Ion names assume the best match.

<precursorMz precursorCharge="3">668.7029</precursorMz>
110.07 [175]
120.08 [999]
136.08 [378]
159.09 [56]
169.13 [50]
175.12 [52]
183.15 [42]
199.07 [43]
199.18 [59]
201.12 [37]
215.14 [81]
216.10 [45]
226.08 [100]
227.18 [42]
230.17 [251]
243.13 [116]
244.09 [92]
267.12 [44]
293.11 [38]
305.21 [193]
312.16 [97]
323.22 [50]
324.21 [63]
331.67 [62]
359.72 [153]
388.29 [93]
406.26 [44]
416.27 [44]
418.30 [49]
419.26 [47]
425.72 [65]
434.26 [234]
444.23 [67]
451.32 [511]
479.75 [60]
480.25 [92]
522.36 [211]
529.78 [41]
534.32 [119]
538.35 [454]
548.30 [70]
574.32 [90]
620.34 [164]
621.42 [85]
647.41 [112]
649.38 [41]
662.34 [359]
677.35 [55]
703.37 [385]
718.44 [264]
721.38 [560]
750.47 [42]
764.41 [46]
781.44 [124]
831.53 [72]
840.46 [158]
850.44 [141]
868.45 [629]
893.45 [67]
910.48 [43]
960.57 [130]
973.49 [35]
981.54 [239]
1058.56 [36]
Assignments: 451.32 y1 +K(tmtpro); 538.35 y2 +S; 781.44 y4 +NE; 910.48 y5 +E; 434.26 b1 +(tmtpro)-E; 620.34 b2 +W; 721.38 b3 +T; 868.45 b4 +F; 981.54 b5 +I; 649.38 y3-H2O; 764.41 y4-NH3; 893.45 y5-NH3; 703.37 b3-H2O; 850.44 b4-H2O; 406.26 a1; 840.46 a4; 199.18 int II-CO; 215.14 int IE-CO; 216.10 int EN-CO; 226.08 int EN-H2O; 227.18 int II; 243.13 int IE; 244.09 int EN; 120.08 Imm-F; 159.09 Imm-W; 305.21 intact tag
Likeliest peptide: (tmtpro)-EWTFIIENESK(tmtpro) - 99%
PTMs: a TMTpro tag on the N-terminus and a TMTpro tag on K11
Formula: C80[13C]14H144N16[15N]4O27
Precursor error: +0.4 ppm
Matched intensity: 60%
Bonds covered: 9 of 10
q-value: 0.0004
From protein: EH domain-binding protein 1-like protein 1 (EHBP1L1, Q8N3D4)
Neutral mass: 2003.087 Da
Apparently also in the isolation window: (tmtpro)-TQLALEMYEVAK(tmtpro) (3+, m/z 668.72): 522.36 y2; 534.32 b2; 621.42 y3; 647.41 b3; 718.44 b4; 750.47 y4; 831.53 b5; 960.57 b6

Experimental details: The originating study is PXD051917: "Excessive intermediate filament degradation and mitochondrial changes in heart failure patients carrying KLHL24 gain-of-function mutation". Material from Homo sapiens was analysed. Digestion protease: trypsin. The fragmentation method was HCD, and the measurements were made on Orbitrap Exploris 480.